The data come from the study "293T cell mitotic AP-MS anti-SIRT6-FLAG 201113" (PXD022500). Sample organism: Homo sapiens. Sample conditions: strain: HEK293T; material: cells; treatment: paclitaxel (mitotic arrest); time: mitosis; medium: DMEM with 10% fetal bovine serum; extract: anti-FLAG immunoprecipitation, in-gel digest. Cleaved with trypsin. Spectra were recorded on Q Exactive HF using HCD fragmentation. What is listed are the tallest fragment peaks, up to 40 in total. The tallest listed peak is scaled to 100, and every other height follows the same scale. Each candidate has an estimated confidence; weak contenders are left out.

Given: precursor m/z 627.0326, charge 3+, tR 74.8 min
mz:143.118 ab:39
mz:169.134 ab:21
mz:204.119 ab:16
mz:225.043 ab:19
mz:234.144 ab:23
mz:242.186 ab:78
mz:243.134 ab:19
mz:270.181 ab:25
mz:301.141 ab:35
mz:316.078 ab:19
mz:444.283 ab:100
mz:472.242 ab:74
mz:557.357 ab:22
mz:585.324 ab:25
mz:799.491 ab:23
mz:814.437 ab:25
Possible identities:
#1 (+57.02)-LVSDIIDPVALEIPLSK - low, 40%
Labelled peaks: 444.283 (y4), 242.186 (a2), 472.242 (b4), 143.118 (a1), 585.324 (b5), 270.181 (b2), 799.491 (y7), 234.144 (y2), 557.357 (y5), 243.134 (internal LE)